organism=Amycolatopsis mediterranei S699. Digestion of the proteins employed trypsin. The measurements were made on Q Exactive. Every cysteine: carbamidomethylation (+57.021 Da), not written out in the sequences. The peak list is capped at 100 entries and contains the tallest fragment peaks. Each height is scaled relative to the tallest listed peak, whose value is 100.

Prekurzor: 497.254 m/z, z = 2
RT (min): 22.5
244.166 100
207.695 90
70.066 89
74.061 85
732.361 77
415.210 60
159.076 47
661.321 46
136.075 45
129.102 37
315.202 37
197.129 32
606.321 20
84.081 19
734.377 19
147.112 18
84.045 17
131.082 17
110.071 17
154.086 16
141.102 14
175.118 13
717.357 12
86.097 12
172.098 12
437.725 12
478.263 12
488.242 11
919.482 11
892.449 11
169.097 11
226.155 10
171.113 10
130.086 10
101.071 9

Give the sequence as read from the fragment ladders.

The precursor has m/z 497.254 and charge 2+, which gives a neutral mass of 992.493 Da.

y series, reading in from the C-terminus, initial value water plus a proton (19.018):
y1 147.112: +128.094 = K
y2 244.166: +97.054 = P
y3 315.202: +71.036 = A
y4 478.263: +163.061 = Y
y5 606.321: +128.058 = Q
y6 734.377: +128.056 = Q
y8 892.449: +158.072 = a mass that would fit A + S, or G + T
Last y ion to whole peptide (MH+): 101.05 = T

Putting the steps together: T[158.072 Da]QQYAPK. This is not a full sequence.

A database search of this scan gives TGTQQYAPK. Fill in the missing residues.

GT weighs 158.069, for the gap of 158.072.
Peptide mass: 992.493 Da (calculated).

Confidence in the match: 99%
Fragment matches: y1 147.112, y2 244.166, y3 315.202, y4 478.263, y5 606.321, y6 734.377, y8 892.449, b2 159.076, y1-H2O 129.102, y1-NH3 130.086, y2-H2O 226.155, y6-NH3 717.357, y8-H2O++ 437.725, a1 74.061, a2 131.082, prec-H2O++ 488.242, int. AP-CO 141.102, int. AP 169.097, immonium P 70.066, immonium Q-NH3 84.045, immonium K-NH3 84.081, immonium Q 101.071, immonium Y 136.075